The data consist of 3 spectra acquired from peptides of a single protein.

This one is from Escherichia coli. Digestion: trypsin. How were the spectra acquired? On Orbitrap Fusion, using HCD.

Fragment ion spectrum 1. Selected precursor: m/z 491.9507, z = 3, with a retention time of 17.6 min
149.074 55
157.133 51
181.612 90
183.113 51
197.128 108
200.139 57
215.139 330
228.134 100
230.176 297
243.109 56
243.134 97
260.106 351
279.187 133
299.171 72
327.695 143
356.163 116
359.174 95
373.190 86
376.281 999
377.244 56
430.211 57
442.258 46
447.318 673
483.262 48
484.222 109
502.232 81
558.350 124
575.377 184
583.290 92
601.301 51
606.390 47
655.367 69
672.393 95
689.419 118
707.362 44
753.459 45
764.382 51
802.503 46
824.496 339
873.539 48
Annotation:
| m/z | ion |
|---|---|
| 376.28 | y1 |
| 447.32 | y2 |
| 575.38 | y3 |
| 689.42 | y4 |
| 802.50 | y5 |
| 873.54 | y6 |
| 243.13 | b2 |
| 502.23 | b4 |
| 601.30 | b5 |
| 558.35 | y3-NH3 |
| 672.39 | y4-NH3 |
| 356.16 | b3-H2O |
| 484.22 | b4-H2O |
| 583.29 | b5-H2O |
| 215.14 | a2 |
| 200.14 | QV-CO internal |
| 228.13 | QV internal |
| 243.11 | NQ internal |
| 260.11 | MQ internal |
| 299.17 | QVA internal |
| 359.17 | MQV internal |
| 373.19 | IMQ internal |
| 430.21 | MQVA internal |
Best hit: EIMQVALNQAK[+229.1629]
Posterior probability: 99%

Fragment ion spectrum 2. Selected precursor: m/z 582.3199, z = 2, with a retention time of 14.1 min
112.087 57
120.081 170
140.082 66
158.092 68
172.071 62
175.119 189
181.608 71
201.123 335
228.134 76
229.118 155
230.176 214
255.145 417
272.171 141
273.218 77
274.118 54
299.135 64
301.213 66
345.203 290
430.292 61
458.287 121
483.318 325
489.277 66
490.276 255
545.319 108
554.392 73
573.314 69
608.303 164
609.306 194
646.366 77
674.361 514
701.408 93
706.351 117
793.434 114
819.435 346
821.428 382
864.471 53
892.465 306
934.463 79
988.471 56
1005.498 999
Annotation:
| m/z | ion |
|---|---|
| 175.12 | y1 |
| 272.17 | y2 |
| 490.28 | y4 |
| 706.35 | y6 |
| 819.44 | y7 |
| 345.20 | b1 |
| 458.29 | b2 |
| 545.32 | b3 |
| 674.36 | b4 |
| 821.43 | b5 |
| 892.47 | b6 |
| 158.09 | y1-NH3 |
| 255.15 | y2-NH3 |
| 430.29 | a2 |
| 646.37 | a4 |
| 793.43 | a5 |
| 864.47 | a6 |
| 573.31 | p-H2O++ |
| 201.12 | IS internal |
| 112.09 | Imm-R-NH3 |
| 120.08 | Imm-F |
Best hit: [+229.1629]-DISEFAPR
Posterior probability: 99%

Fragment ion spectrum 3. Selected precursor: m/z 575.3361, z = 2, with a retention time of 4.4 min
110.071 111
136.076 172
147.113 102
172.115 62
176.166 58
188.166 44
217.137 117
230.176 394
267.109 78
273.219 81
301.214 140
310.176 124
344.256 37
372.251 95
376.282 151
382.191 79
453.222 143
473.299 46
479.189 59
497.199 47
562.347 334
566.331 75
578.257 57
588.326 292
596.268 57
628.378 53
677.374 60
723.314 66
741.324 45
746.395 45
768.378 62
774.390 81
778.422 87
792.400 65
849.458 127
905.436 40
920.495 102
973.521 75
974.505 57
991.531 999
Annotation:
| m/z | ion |
|---|---|
| 376.28 | y1 |
| 562.35 | y3 |
| 677.37 | y4 |
| 778.42 | y5 |
| 849.46 | y6 |
| 301.21 | b1 |
| 372.25 | b2 |
| 473.30 | b3 |
| 588.33 | b4 |
| 774.39 | b6 |
| 273.22 | a1 |
| 344.26 | a2 |
| 746.40 | a6 |
| 566.33 | p-H2O++ |
Best hit: [+229.1629]-AATDGEK[+229.1629]
Posterior probability: 99%

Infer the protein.
Polyribonucleotide nucleotidyltransferase (pnp, Q8X9M3).

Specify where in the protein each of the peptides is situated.
EIMQVALNQAK (517-527), DISEFAPR (547-554), AATDGEK (598-604).

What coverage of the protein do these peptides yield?
26 of its 711 residues (4%).